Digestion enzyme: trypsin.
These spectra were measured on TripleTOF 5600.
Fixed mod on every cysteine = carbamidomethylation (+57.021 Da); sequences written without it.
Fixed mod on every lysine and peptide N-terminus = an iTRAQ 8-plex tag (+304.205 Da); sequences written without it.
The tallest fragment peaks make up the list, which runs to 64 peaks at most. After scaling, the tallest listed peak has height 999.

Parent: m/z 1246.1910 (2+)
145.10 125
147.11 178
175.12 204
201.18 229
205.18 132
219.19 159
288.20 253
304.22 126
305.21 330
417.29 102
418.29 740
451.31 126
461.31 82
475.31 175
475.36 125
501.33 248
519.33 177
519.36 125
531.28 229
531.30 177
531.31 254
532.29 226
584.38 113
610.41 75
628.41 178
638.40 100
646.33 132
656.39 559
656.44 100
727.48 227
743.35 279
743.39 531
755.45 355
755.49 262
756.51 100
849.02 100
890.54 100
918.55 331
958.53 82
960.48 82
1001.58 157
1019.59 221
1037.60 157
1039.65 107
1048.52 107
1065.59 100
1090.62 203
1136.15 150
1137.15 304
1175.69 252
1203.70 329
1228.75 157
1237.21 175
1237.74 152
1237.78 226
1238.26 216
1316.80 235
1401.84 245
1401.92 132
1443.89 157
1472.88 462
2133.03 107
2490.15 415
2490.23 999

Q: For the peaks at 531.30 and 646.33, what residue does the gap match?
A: Gap 115.03: aspartate (D), residue mass 115.03.

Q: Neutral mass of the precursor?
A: Using (m/z − 1.00728) × 2, the mass is 2490.367 Da.

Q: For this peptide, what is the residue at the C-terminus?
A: Arginine [R].

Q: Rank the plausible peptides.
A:
* LTHVYTAILKPDNELR, 99%

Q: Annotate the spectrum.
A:
288.20 → y2
305.21 → tag ion
418.29 → b1
501.33 → b2-H2O
519.36 → b2
531.30 → y4
628.41 → a3
638.40 → b3-H2O
646.33 → y5
656.39 → b3
727.48 → a4
755.49 → b4
890.54 → a5
918.55 → b5
1001.58 → b6-H2O
1019.59 → b6
1037.60 → y15++
1090.62 → b7
1175.69 → y7
1203.70 → b8
1237.21 → p-H2O++
1237.74 → p-NH3++
1316.80 → b9
1401.84 → y9
1472.88 → y10